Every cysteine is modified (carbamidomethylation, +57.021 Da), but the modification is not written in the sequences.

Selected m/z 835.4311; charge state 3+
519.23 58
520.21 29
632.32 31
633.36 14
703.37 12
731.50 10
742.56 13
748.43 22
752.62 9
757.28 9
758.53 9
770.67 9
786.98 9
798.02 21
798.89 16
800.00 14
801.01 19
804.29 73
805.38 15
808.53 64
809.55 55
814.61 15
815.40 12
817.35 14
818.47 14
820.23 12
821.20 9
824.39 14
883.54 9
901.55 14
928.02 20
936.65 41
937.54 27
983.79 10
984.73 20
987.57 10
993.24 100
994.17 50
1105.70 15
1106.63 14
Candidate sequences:
- DVDRIIGLDQVAGMSETALPGAFK isolated at M+1, 15%
- DVDRIIGLDQ[+0.9840]VAGMSETALPGAFK, 15%
Neutral mass: 2503.271 Da (M+1 peak)
Ion assignments (top candidate):
519.23	y5
632.32	y6
633.36	y6 M+1
703.37	y7
742.56	b14(2+)
804.29	y8
805.38	y8 M+1
936.65	b18(2+)
993.24	b19(2+)
1105.70	b22(2+)

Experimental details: The peptides result from digestion with trypsin. The fragments were produced by CID. MS2 resolution: low (0.5 m/z tolerance).